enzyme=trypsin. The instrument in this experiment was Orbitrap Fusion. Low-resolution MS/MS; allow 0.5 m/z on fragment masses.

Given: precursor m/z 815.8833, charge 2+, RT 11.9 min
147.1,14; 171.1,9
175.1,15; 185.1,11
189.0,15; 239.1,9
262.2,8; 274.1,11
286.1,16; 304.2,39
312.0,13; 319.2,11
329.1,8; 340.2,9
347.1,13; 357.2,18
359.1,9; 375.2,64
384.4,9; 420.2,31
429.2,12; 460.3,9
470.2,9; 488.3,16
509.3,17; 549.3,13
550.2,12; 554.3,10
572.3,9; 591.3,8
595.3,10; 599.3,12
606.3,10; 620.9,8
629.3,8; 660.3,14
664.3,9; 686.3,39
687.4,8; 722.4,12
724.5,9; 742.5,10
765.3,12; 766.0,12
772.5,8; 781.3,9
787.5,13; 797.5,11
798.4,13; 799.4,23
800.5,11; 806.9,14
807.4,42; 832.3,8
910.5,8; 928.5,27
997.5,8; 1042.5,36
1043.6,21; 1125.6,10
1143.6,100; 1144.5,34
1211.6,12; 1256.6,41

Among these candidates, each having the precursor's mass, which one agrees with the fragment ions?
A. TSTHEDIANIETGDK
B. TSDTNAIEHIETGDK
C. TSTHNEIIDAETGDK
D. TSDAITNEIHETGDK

TSDAITNEIHETGDK, listed as D. Ion types: b and y; matched: 10 for A, 15 for B, 10 for C and 22 for D.

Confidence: confident
Fragment assignments:
* 147.1 = y1+
* 171.1 = b2-H2O+
* 189.0 = b2+
* 262.2 = y2+
* 286.1 = b3-H2O+
* 304.2 = b3+
* 319.2 = y3+
* 347.1 = a4+
* 357.2 = b4-H2O+
* 375.2 = b4+
* 420.2 = y4+
* 460.3 = a5+
* 470.2 = b5-H2O+
* 488.3 = b5+
* 549.3 = y5+
* 572.3 = y10++ or b6-NH3+
* 686.3 = y6+
* 687.4 = y6+ M+1
* 799.4 = y7+
* 800.5 = y7+ M+1
* 806.9 = p-H2O++
* 832.3 = b8+
* 910.5 = y8-H2O+
* 928.5 = y8+
* 1042.5 = y9+
* 1043.6 = y9+ M+1
* 1125.6 = y10-H2O+
* 1143.6 = y10+
* 1144.5 = y10+ M+1
* 1211.6 = b11+
* 1256.6 = y11+